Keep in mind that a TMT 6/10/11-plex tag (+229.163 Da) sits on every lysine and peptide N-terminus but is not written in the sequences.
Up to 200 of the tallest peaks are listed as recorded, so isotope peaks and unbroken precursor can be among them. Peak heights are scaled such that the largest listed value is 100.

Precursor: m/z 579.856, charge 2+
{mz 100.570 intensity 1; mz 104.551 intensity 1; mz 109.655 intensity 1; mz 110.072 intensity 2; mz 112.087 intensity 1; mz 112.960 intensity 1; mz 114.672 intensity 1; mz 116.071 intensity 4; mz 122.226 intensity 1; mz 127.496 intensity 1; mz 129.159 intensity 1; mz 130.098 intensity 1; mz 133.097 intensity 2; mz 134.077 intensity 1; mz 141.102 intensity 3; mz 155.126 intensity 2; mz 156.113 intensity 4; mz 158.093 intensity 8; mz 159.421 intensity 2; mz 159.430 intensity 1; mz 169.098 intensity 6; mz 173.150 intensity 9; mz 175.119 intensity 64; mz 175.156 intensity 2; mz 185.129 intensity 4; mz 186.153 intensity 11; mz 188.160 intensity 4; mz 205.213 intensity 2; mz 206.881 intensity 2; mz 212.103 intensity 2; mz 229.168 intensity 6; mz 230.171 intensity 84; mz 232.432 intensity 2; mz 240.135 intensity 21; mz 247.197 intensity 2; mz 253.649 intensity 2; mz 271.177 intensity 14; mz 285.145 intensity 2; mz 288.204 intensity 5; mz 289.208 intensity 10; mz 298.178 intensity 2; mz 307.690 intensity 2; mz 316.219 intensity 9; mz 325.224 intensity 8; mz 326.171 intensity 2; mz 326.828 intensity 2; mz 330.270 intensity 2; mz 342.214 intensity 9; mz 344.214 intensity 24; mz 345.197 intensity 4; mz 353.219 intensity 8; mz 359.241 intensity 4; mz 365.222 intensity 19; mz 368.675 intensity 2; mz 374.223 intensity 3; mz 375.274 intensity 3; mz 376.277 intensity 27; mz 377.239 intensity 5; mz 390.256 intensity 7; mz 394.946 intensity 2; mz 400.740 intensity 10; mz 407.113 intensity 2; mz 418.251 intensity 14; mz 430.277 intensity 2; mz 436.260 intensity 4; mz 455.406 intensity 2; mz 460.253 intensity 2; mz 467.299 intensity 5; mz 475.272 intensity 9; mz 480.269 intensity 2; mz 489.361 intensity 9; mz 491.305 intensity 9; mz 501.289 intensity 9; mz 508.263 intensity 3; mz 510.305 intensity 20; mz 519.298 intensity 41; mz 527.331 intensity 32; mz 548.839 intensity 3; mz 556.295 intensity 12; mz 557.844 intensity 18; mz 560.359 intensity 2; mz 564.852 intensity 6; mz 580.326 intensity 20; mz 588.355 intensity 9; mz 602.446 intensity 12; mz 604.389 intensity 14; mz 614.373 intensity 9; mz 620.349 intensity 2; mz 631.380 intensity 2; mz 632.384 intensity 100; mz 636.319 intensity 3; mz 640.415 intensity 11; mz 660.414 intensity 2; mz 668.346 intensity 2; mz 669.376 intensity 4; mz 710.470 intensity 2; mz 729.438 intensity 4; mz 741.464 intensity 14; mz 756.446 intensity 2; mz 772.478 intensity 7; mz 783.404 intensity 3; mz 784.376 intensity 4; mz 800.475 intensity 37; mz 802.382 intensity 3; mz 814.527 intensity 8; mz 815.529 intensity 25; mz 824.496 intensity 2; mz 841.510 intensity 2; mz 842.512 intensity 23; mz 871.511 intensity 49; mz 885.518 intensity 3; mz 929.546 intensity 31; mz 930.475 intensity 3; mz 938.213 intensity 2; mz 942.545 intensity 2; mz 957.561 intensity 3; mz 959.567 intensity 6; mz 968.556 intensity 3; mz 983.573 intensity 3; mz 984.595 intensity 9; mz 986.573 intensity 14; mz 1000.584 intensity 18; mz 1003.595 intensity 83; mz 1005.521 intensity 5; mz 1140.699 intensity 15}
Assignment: STTLPAAIR, very strong, 99%
Modifications: only the fixed ones
Formula: C48[13C]4H92N13[15N]O15
Monoisotopic mass: 1157.6971 Da
From protein: SEC24 homolog D, COPII coat complex component (SEC24D, A0A8C0TVC4)
Position in protein: 901-909
Measured neutral mass: 1157.697 Da
Residues the ladder does not order: none
What each peak is:
112.087  imm(R-NH3)
141.102  int(PA-CO)
158.093  y1-NH3
169.098  int(PA)
175.119  y1
185.129  int(AI)
230.171  tag ion
240.135  int(PAA)
271.177  y2-NH3
288.204  y2
289.208  a1
342.214  y3-NH3
353.219  int(LPAA)
359.241  y3
390.256  a2
418.251  b2
430.277  y4
491.305  a3
501.289  b3-H2O
510.305  y5-NH3
519.298  b3
527.331  y5
604.389  a4
614.373  b4-H2O
632.384  b4
640.415  y6
729.438  b5
741.464  y7
772.478  a6
800.475  b6
824.496  y8-H2O
842.512  y8
871.511  b7
984.595  b8

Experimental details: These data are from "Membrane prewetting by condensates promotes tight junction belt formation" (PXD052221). Taxon: Canis lupus familiaris. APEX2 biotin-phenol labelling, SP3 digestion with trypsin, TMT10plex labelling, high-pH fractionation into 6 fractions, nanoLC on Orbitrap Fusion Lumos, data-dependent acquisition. Sample conditions: strain: MDCK-II. Enzyme: trypsin. Instrument | Orbitrap Fusion Lumos.